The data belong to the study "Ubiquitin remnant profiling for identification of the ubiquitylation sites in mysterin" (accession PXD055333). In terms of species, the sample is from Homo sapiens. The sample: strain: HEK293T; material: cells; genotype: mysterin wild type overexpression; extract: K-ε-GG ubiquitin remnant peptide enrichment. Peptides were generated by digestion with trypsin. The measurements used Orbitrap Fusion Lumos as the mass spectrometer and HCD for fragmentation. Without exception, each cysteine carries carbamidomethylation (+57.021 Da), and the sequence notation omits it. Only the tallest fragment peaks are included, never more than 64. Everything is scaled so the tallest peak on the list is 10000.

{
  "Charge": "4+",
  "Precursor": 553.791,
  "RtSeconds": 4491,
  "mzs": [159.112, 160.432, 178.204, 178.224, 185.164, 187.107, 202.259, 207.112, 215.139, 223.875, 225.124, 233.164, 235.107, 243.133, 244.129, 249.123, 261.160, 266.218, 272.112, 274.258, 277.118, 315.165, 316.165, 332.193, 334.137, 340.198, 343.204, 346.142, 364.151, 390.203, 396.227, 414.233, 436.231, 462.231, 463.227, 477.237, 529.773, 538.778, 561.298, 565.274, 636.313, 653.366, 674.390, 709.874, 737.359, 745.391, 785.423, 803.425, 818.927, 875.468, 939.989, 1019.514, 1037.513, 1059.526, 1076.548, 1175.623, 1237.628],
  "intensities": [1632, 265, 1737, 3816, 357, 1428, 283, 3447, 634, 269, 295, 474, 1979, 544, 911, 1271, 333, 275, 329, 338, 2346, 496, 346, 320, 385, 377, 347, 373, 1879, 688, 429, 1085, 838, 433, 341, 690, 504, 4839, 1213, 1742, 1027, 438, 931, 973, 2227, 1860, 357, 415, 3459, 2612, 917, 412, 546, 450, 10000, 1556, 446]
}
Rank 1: VSFELFADKVPK(+114.04)TAENFR
Confidence in the match: high
Monoisotopic mass: 2211.1324 Da | Explained intensity: 79% | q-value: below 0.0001 | Protein: Peptidyl-prolyl cis-trans isomerase A (PPIA, P62937) | Location: 20-37 | Taxon: Homo sapiens | Order not shown by the fragments: V1-S2, D8-K9, P11-K12, N16-F17
Interpreted peaks: a2 at 159.112 | b2 at 187.107 | internal SF-CO at 207.112 | internal EL-CO at 215.139 | internal EL-H2O at 225.124 | internal LF-CO at 233.164 | internal SF at 235.107 | internal EL at 243.133 | internal DK at 244.129 | internal FE-CO at 249.123 | internal LF at 261.160 | internal FE at 277.118 | internal ADK at 315.165 | b3-H2O at 316.165 | internal PK(+114.04) at 340.198 | internal SFE-H2O at 346.142 | internal SFE at 364.151 | internal FEL at 390.203 | internal ADKV at 414.233 | y3 at 436.231 | internal SFEL at 477.237 | y8-H2O++ at 529.773 | y8++ at 538.778 | y4 at 565.274 | y5 at 636.313 | y11++ at 709.874 | y6 at 737.359 | y12++ at 745.391 | y13++ at 818.927 | y14++ at 875.468 | y15++ at 939.989 | b17++ at 1019.514 | y8-NH3 at 1059.526 | y8 at 1076.548 | y9 at 1175.623